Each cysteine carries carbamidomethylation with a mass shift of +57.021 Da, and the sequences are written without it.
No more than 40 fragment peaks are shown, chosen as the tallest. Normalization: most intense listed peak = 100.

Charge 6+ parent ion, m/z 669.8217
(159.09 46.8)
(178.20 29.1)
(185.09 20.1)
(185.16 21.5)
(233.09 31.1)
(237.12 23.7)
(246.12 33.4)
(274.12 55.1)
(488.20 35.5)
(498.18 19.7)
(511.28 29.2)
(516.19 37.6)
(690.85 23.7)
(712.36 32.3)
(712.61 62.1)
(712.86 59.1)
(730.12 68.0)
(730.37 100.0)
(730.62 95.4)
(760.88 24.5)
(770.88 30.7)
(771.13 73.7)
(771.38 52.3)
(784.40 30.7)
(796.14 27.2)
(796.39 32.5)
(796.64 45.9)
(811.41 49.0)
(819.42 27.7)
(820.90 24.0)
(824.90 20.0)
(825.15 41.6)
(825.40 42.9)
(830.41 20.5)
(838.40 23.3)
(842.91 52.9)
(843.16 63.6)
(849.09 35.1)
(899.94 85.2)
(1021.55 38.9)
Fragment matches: {"y8": 811.41, "y10 +PI": 1021.55, "y10++": 511.28, "y16++": 819.42, "y22+++": 784.40, "y24+++ +GH": 849.09, "b4-H2O": 516.19, "a2": 233.09, "W immonium": 159.09}
Best candidate: EMSWIADTYASTIGHYDINAHACVTGKPISQGGIHGR 60%

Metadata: The sample under study is from Homo sapiens. Recorded for this sample: material: retinal pigment epithelium, organelle-enriched fraction; clinical group: early AMD (Minnesota Grading System stage 2). Digestion protease: trypsin. The mass spectrometer used for acquisition was Orbitrap Fusion Lumos.